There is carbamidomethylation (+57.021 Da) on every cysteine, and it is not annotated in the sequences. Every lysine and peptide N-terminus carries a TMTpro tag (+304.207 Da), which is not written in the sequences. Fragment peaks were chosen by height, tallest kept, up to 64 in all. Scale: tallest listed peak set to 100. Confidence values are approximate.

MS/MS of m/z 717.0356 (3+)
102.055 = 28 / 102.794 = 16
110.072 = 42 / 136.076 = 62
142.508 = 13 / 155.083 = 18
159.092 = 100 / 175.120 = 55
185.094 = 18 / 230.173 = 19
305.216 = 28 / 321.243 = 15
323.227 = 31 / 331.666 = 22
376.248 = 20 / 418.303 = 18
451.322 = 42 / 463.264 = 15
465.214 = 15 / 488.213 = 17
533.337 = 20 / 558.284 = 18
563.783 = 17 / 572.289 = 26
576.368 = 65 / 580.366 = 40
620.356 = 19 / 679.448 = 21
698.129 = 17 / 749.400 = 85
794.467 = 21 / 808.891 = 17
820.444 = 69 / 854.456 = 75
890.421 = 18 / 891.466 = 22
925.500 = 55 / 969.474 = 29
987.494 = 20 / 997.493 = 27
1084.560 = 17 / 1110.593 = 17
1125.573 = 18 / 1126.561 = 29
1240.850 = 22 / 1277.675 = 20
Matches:
- LDSEAWPGVLDSERDR - 0.99
Molecular formula: C86[13C]7H146N24[15N]2O32; Share of listed intensity explained: 40%; Cleavages seen: 9 of 15; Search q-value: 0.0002; Protein: Protein KIBRA (Wwc1, Q5SXA9); Location: 325-340; Residues whose order the peaks leave open: P7-V9, L10-D11, S12-D15
Assigned peaks: 175.120 = y1 | 331.666 = y5 2+ | 890.421 = y7 | 572.289 = y10 2+ | 808.891 = y14 2+ | 418.303 = b1 | 620.356 = b3 | 749.400 = b4 | 820.444 = b5 | 1125.573 = y10-H2O | 1126.561 = y10-NH3 | 563.783 = y10-NH3 2+ | 488.213 = internal DSER | 102.055 = imm(E) | 159.092 = imm(W) | 305.216 = tag ion

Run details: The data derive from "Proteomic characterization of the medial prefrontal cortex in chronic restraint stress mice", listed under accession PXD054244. Species: Mus musculus. Recorded for this sample: material: medial prefrontal cortex. Proteins were subjected to digestion with trypsin. The instrument in this experiment was Orbitrap Fusion Lumos.